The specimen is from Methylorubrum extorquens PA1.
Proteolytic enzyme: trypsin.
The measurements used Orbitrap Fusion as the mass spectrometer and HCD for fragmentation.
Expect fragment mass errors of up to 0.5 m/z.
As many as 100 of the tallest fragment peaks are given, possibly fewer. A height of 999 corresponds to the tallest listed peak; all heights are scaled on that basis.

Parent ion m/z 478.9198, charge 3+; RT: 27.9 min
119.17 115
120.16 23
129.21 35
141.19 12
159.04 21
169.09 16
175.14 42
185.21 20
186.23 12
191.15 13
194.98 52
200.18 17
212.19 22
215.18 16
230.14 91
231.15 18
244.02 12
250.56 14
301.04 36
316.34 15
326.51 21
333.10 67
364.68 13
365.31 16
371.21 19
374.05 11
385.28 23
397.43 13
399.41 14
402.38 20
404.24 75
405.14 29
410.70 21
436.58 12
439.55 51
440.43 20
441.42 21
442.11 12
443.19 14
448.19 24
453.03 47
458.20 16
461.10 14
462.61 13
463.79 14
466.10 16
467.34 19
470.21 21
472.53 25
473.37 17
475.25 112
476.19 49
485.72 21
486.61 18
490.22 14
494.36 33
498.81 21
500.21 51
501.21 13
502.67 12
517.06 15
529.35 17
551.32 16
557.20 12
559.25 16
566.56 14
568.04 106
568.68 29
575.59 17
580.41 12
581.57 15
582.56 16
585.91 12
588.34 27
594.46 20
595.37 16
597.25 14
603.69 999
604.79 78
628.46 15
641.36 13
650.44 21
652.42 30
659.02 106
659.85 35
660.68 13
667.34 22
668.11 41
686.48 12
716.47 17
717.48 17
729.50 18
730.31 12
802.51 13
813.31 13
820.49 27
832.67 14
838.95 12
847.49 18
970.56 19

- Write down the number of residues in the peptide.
  Length: 13 residues.

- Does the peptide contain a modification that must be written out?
  No modifications to list.

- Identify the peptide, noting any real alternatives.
  TQAFRDQLAAGTR (prob. 99%)

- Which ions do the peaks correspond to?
  y1 175.14
b2-H2O 212.19
b2 230.14
b3 301.04
y3 333.10
y4 404.24
b4 448.19
y5 475.25
y9^2 494.36
y10^2 568.04
y6 588.34
y11^2 603.69
y12-NH3^2 659.02
y12^2 667.34

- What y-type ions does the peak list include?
  y1, y3, y4, y5, y6, y9, y10, y11 and y12.

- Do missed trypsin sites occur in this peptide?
  1 skipped, after R5.

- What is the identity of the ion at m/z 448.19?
  m/z 448.19 is labelled b4, which refers to the first 4 residues (TQAF), charge 1+.